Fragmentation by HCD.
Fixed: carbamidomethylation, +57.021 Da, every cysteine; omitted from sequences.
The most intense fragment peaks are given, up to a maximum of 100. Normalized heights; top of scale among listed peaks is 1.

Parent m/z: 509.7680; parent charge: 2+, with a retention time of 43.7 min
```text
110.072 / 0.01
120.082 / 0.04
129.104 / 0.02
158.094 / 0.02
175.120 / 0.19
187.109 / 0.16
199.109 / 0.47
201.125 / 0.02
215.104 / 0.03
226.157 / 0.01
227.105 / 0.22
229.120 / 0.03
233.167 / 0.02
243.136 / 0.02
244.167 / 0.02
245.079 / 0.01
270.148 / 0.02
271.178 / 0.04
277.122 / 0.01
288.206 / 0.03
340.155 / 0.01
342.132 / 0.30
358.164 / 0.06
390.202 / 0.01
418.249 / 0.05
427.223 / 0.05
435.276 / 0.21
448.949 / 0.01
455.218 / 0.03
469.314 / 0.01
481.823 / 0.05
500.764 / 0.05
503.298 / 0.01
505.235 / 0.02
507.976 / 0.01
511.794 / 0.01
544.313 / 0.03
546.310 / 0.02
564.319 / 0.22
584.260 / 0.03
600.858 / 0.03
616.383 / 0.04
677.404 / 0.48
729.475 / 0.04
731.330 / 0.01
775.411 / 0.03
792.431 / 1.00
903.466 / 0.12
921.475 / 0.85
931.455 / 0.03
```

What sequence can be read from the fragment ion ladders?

Precursor at m/z 509.7680 and 2+, hence neutral mass 1017.521 Da.

y series (read from the C-terminus; start 19.018, water plus a proton):
y1 175.120: +156.102 = R
y2 288.206: +113.086 = L/I
y3 435.276: +147.070 = F
y4 564.319: +129.043 = E
y5 677.404: +113.085 = L/I
y6 792.431: +115.027 = D
y7 921.475: +129.044 = E
From: last y ion; to: whole peptide (MH+); difference: 97.05 = P

b series, N-terminal residue first, counted from a proton (1.007):
b2 227.105: +226.098 = perhaps E + P (order unknown)
b3 342.132: +115.027 = D
b4 455.218: +113.086 = L/I
b5 584.260: +129.042 = E
b6 731.330: +147.070 = F
What is left from the last b ion to MH+ less water: 269.19 = perhaps L/I + R (order unknown)

The match is PEDLEFIR (calculated mass 1017.513 Da). The ladders do not distinguish L from I.

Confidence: almost certain, 99%
Peak annotations:
| m/z | ion |
|---|---|
| 175.12 | y1 |
| 288.21 | y2 |
| 435.28 | y3 |
| 564.32 | y4 |
| 677.40 | y5 |
| 792.43 | y6 |
| 921.48 | y7 |
| 227.11 | b2 |
| 342.13 | b3 |
| 455.22 | b4 |
| 584.26 | b5 |
| 731.33 | b6 |
| 158.09 | y1-17 |
| 271.18 | y2-17 |
| 418.25 | y3-17 |
| 546.31 | y4-18 |
| 775.41 | y6-17 |
| 903.47 | y7-18 |
| 199.11 | a2 |
| 427.22 | a4 |
| 500.76 | precursor-18^2 |
| 201.13 | internal DL-28 |
| 229.12 | internal DL |
| 243.14 | internal LE |
| 245.08 | internal ED |
| 277.12 | internal EF |
| 340.16 | internal EDL-18 |
| 358.16 | internal EDL |
| 505.24 | internal DLEF |
| 120.08 | imm F |